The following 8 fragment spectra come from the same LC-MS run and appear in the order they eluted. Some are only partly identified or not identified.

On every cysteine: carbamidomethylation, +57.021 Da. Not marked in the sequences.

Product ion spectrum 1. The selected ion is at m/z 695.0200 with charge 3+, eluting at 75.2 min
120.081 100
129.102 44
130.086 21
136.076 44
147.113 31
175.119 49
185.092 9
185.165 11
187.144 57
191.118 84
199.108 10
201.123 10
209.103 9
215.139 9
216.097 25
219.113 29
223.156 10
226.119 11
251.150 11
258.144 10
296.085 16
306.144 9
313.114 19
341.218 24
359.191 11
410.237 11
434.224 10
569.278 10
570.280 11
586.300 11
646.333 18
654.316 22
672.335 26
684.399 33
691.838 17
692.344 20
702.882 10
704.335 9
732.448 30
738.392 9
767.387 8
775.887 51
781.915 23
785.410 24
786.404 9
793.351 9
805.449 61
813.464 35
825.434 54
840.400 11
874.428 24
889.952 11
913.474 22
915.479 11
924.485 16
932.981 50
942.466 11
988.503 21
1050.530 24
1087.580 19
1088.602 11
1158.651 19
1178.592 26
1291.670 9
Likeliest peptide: AFSQSSALIQHQITHTGEK
Confidence in the match: confident
Mods: none
Monoisotopic mass: 2082.0494 Da
Intensity explained: 52%
Matched peaks: [(120.081, "Imm-F"), (129.102, "y1-H2O"), (130.086, "y1-NH3"), (147.113, "y1"), (187.144, "int. IT-CO"), (191.118, "a2"), (209.103, "y4-NH3++"), (215.139, "int. IT"), (216.097, "int. SQ"), (219.113, "b2"), (258.144, "y2-H2O"), (306.144, "b3"), (359.191, "int. SSAL"), (434.224, "y4"), (646.333, "y11++"), (654.316, "y6-H2O"), (672.335, "y6"), (702.882, "y12++"), (738.392, "y13++"), (781.915, "y14++"), (785.410, "y7"), (825.434, "b15++"), (913.474, "y8"), (932.981, "y17++"), (1050.530, "y9"), (1178.592, "y10"), (1291.670, "y11")]

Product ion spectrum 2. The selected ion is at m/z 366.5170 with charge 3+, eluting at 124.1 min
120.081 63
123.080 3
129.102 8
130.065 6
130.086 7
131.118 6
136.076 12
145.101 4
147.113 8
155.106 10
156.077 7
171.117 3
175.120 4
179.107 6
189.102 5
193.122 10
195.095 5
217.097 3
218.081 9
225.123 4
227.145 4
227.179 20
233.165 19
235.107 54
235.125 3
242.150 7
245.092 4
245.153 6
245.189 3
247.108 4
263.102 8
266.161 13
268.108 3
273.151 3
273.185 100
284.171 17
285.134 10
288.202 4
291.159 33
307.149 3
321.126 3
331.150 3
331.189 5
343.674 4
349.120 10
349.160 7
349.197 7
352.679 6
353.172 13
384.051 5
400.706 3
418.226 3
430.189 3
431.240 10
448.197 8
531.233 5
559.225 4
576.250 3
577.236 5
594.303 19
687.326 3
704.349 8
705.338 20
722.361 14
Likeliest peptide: N[Deamidated]FIQYFHK
Confidence in the match: confident
Mods: deamidation on N1
Monoisotopic mass: 1096.5342 Da
Intensity explained: 42%
Matched peaks: [(120.081, "Imm-F"), (129.102, "y1-H2O"), (130.086, "y1-NH3"), (136.076, "Imm-Y"), (147.113, "y1"), (235.107, "a2"), (245.092, "b2-H2O"), (263.102, "b2"), (266.161, "y2-H2O"), (284.171, "y2"), (353.172, "y5-NH3++"), (418.226, "y6++"), (431.240, "y3"), (448.197, "int. YFH"), (594.303, "y4"), (705.338, "y5-NH3"), (722.361, "y5")]

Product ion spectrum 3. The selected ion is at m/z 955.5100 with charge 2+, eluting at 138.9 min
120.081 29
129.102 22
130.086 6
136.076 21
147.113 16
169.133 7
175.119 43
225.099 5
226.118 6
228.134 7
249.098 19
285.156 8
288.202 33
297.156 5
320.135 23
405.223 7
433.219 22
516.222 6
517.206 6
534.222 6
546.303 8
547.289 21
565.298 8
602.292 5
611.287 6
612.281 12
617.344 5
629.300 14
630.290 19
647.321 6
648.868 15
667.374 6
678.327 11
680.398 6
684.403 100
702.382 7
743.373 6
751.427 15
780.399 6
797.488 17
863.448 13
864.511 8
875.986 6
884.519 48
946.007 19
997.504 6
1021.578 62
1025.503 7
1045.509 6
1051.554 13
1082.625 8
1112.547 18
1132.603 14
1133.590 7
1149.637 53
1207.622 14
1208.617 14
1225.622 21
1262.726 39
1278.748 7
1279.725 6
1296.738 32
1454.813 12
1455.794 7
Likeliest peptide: GTFGGNIIQHSIPAVELR via the M+1 peak
Confidence in the match: fairly confident
Mods: none
Monoisotopic mass: 1908.0217 Da
Intensity explained: 59%
Matched peaks: [(120.081, "Imm-F"), (175.119, "y1"), (225.099, "int. HS"), (228.134, "int. NI"), (285.156, "int. GNI"), (288.202, "y2"), (516.222, "b6-H2O"), (517.206, "b6-NH3"), (629.300, "b7-H2O"), (630.290, "b7-NH3"), (647.321, "b7"), (667.374, "y6-NH3"), (684.403, "y6"), (743.373, "b8-NH3"), (797.488, "y7"), (875.986, "y16++"), (884.519, "y8"), (946.007, "precursor-H2O++"), (1021.578, "y9"), (1112.547, "b11"), (1132.603, "y10-NH3"), (1149.637, "y10"), (1207.622, "b12-H2O"), (1208.617, "b12-H2O isotope"), (1225.622, "b12"), (1262.726, "y11")]

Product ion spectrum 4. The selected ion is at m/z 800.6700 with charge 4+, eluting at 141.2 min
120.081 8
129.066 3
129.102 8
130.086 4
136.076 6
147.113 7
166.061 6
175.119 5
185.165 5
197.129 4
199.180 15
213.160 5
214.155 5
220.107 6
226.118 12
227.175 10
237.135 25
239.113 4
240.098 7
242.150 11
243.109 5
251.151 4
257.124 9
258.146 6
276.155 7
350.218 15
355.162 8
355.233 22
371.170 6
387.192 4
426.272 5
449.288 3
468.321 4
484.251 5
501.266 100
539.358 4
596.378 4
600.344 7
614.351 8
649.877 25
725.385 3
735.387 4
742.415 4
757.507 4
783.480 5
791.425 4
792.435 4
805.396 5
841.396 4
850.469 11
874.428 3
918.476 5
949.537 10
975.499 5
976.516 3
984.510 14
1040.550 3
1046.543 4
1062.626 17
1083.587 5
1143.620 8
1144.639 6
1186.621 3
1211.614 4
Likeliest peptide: LLQIAGISPHGNALGASMQQQVNQQIPQEK via the M+1 peak
Confidence in the match: leaning
Matched peaks: [(129.066, "int. AG"), (129.102, "y1-H2O"), (130.086, "y1-NH3"), (147.113, "y1"), (199.180, "a2"), (214.155, "int. LQ-CO"), (226.118, "int. PQ"), (227.175, "b2"), (242.150, "int. LQ"), (243.109, "int. NQ"), (257.124, "int. QQ"), (258.146, "y2-H2O"), (276.155, "y2"), (355.162, "int. PQE"), (355.233, "b3"), (371.170, "int. NQQ"), (387.192, "y3-NH3"), (426.272, "int. LQIA"), (468.321, "b4"), (484.251, "y8-NH3++"), (501.266, "y4"), (539.358, "b5"), (596.378, "b6"), (614.351, "y5"), (725.385, "y6-NH3"), (742.415, "y6"), (792.435, "b17-NH3++"), (984.510, "y8"), (1083.587, "y9")]

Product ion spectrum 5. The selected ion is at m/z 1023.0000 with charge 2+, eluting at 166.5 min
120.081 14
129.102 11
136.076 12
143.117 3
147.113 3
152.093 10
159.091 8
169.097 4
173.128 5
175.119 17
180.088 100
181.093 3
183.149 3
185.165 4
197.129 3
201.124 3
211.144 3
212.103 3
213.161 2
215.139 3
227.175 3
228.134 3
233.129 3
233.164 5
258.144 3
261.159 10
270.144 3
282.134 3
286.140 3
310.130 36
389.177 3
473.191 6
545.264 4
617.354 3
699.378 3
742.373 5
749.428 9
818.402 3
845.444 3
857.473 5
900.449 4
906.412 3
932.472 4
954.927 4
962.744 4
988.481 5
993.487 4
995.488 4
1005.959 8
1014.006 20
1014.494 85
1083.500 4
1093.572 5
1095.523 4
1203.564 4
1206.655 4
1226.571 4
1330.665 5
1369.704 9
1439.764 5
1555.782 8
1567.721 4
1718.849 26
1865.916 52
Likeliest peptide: [Acetyl]-HFYWYLTNEGIQYLR
Confidence in the match: confident
Mods: acetylation on the N-terminus
Monoisotopic mass: 2043.9843 Da
Intensity explained: 42%
Matched peaks: [(120.081, "Imm-F"), (136.076, "Imm-Y"), (159.091, "Imm-W"), (175.119, "y1"), (197.129, "int. LT-H2O"), (215.139, "int. LT"), (749.428, "y6"), (1014.494, "precursor-NH3++"), (1093.572, "y9"), (1206.655, "y10"), (1369.704, "y11"), (1555.782, "y12"), (1718.849, "y13"), (1865.916, "y14")]

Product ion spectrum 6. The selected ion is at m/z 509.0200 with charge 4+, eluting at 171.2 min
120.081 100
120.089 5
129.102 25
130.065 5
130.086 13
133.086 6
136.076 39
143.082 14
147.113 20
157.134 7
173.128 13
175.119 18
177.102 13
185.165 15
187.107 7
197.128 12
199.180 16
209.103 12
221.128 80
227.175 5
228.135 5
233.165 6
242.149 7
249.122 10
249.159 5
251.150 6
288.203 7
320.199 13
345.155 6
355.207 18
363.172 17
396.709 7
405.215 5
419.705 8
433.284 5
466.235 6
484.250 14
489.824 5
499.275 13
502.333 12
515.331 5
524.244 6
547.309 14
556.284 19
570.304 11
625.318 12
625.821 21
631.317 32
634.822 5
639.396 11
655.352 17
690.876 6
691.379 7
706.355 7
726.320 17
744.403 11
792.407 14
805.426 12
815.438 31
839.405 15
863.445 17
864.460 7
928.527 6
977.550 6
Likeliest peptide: TFQLYSHNLIALFEHAK via the M+1 peak
Confidence in the match: fairly confident
Mods: none
Monoisotopic mass: 2031.0578 Da
Intensity explained: 50%
Matched peaks: [(120.081, "Imm-F"), (129.102, "y1-H2O"), (130.086, "y1-NH3"), (136.076, "Imm-Y"), (147.113, "y1"), (199.180, "int. LI-CO"), (209.103, "int. HA"), (221.128, "a2"), (227.175, "int. LI"), (228.135, "int. NL"), (242.149, "int. QL"), (249.122, "b2"), (355.207, "y3"), (405.215, "int. QLY"), (466.235, "y4-H2O"), (484.250, "y4"), (631.317, "y5"), (744.403, "y6"), (815.438, "y7"), (928.527, "y8")]

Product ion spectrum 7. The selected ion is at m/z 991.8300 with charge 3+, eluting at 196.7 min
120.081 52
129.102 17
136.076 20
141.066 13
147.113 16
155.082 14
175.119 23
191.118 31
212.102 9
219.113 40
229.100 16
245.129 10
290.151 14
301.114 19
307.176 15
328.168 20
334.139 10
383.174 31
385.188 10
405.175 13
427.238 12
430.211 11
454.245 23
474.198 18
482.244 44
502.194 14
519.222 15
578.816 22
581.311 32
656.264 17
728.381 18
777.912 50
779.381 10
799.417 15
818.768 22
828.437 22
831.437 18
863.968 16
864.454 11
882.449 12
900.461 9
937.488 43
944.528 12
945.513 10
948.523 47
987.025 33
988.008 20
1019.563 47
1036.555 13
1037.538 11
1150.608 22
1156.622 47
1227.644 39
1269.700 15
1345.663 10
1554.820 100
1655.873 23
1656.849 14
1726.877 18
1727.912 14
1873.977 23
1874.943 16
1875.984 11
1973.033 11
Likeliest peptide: AFADNPGPMVVFATPGMLHAGQSLQIFR via the M+1 peak
Confidence in the match: fairly confident
Mods: none
Monoisotopic mass: 2971.4837 Da
Intensity explained: 72%
Matched peaks: [(120.081, "Imm-F"), (155.082, "int. PG"), (175.119, "y1"), (191.118, "a2"), (212.102, "int. NP"), (219.113, "b2"), (229.100, "int. PM"), (290.151, "b3"), (301.114, "int. ADN"), (328.168, "int. PMV"), (334.139, "int. FAD"), (383.174, "int. PGPM"), (385.188, "int. GPMV"), (405.175, "b4"), (427.238, "int. PMVV"), (482.244, "int. PGPMV"), (502.194, "b5-NH3"), (519.222, "b5"), (578.816, "y10++"), (581.311, "int. PGPMVV"), (656.264, "b7-NH3"), (777.912, "y14++"), (828.437, "y15++"), (863.968, "y16++"), (937.488, "y17++"), (948.523, "y8"), (987.025, "y18++"), (1019.563, "y9"), (1036.555, "y19++"), (1150.608, "y21++"), (1156.622, "y10"), (1227.644, "y23++"), (1269.700, "y11"), (1554.820, "y14"), (1655.873, "y15"), (1873.977, "y17"), (1973.033, "y18")]

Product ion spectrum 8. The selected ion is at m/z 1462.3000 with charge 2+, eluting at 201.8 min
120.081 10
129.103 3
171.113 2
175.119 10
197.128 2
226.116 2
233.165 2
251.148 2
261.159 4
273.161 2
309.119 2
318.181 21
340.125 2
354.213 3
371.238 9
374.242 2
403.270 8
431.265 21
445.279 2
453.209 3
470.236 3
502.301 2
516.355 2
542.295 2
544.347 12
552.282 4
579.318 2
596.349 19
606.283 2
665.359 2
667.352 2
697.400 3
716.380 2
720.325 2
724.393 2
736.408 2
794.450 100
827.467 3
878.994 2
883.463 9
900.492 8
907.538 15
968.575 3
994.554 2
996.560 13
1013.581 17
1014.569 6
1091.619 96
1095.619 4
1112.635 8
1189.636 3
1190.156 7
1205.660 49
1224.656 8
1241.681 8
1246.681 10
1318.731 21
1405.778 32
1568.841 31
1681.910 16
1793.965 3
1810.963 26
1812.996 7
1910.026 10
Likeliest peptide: AVFLLQNNLVELYSLNPSLPTPQPVR via the M+1 peak
Confidence in the match: fairly confident
Mods: none
Monoisotopic mass: 2921.6015 Da
Intensity explained: 90%
Matched peaks: [(120.081, "Imm-F"), (171.113, "b2"), (175.119, "y1"), (197.128, "int. PV"), (226.116, "int. PQ"), (233.165, "int. FL-CO"), (261.159, "int. FL"), (318.181, "b3"), (354.213, "y3-NH3"), (371.238, "y3"), (374.242, "int. FLL"), (403.270, "a4"), (431.265, "b4"), (470.236, "int. LQNN"), (502.301, "int. FLLQ"), (516.355, "a5"), (544.347, "b5"), (579.318, "y5-NH3"), (596.349, "y5"), (697.400, "y6"), (794.450, "y7"), (883.463, "b8-NH3"), (900.492, "b8"), (907.538, "y8"), (994.554, "y9"), (996.560, "b9-NH3"), (1013.581, "b9"), (1091.619, "y10"), (1095.619, "b10-NH3"), (1112.635, "b10"), (1205.660, "y11"), (1224.656, "b11-NH3"), (1241.681, "b11"), (1246.681, "y22++"), (1318.731, "y12"), (1405.778, "y13"), (1568.841, "y14"), (1681.910, "y15"), (1793.965, "y16-NH3"), (1810.963, "y16"), (1910.026, "y17")]

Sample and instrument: Material from Homo sapiens was analysed. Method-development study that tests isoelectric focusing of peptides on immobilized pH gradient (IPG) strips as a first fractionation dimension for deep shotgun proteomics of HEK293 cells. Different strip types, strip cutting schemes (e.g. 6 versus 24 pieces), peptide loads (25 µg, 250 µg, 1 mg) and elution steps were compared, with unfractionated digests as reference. Proteins were proteolysed with trypsin. Fragmentation | HCD.